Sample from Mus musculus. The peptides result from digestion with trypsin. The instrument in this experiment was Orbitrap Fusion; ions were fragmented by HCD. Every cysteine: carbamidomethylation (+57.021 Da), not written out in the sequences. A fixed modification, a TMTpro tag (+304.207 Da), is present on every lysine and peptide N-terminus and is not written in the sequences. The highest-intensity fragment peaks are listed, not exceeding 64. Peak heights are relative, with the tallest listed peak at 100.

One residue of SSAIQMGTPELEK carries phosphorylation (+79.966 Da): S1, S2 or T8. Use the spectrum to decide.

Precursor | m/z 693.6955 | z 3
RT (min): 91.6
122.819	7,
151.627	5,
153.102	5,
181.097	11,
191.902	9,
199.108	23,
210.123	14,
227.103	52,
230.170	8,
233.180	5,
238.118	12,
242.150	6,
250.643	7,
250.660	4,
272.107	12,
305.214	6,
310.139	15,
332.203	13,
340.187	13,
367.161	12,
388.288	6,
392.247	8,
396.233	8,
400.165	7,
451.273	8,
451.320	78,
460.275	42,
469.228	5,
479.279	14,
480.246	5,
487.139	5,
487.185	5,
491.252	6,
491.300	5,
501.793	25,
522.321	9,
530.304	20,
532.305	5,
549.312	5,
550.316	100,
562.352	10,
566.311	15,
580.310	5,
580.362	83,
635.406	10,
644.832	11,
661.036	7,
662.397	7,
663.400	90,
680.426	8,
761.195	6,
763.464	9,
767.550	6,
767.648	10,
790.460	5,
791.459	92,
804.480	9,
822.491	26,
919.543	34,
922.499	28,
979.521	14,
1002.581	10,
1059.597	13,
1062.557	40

Result: site T8, SSAIQMGT(ph)PELEK. Placement on T8 fits b3+ at 550.316, b4+ at 663.400 and b5+ at 791.459; placement on S2 does not. Judged by b3+ at 550.316, b4+ at 663.400 and b5+ at 791.459, the fit is to T8 and not to S1.

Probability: 0.99
Annotation: 199.11 = internal PE-CO, 227.10 = internal PE, 242.15 = internal IQ, 305.21 = cleaved tag, 340.19 = internal PEL, 392.25 = b1+, 451.27 = y5-H2O++, 451.32 = y1+, 460.28 = y5++, 469.23 = internal PELE, 479.28 = b2+, 501.79 = y6-H3PO4++, 522.32 = a3+, 530.30 = y7-H3PO4++, 532.31 = b3-H2O+, 550.32 = b3+, 562.35 = y2-H2O+, 580.36 = y2+, 635.41 = a4+, 661.04 = precursor-H3PO4+++, 663.40 = b4+, 763.46 = a5+, 791.46 = b5+, 804.48 = y4-H2O+, 822.49 = y4+, 919.54 = y5+, 922.50 = b6+, 979.52 = b7+, 1002.58 = y6-H3PO4+, 1059.60 = y7-H3PO4+, 1062.56 = b8-H3PO4+